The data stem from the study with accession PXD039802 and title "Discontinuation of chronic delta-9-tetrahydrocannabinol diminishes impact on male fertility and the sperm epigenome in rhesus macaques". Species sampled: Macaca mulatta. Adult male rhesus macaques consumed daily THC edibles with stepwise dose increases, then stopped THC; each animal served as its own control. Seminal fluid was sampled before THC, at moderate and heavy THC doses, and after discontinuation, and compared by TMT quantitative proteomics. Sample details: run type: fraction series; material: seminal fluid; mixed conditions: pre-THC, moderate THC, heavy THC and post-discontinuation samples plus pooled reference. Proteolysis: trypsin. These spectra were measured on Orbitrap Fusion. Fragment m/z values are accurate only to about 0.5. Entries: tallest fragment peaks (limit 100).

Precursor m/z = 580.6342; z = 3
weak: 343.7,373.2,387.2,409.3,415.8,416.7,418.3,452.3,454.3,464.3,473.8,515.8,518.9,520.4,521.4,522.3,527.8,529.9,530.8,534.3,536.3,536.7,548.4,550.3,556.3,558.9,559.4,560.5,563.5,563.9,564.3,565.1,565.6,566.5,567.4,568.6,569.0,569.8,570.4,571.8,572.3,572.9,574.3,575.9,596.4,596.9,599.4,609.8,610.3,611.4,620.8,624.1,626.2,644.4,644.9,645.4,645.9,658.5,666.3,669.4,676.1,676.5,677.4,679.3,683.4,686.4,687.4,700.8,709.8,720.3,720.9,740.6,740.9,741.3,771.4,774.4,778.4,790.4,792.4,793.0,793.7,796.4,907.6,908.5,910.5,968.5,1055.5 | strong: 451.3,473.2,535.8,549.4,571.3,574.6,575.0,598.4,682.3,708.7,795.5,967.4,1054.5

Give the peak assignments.
ion	m/z
y3	409.3
y4	522.3
y5	682.3
y6	795.5
y7	910.5
y8	967.4
y9	1054.5
y9 2+	527.8
b1	418.3
b2	549.4
b3	686.4
b3 2+	343.7
b4 2+	387.2
b6 2+	473.2
b7 2+	529.9
b8 2+	609.8
b9 2+	666.3
a3	658.5
parent-H2O 3+	574.6
b2 isotope	550.3
y5 isotope	683.4
b3 isotope	687.4
y6 isotope	796.4
y8 isotope	968.5
y9 isotope	1055.5

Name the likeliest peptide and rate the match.
(tmtpro)-LMHSGDLC(cam)LSFR - near certain, 99%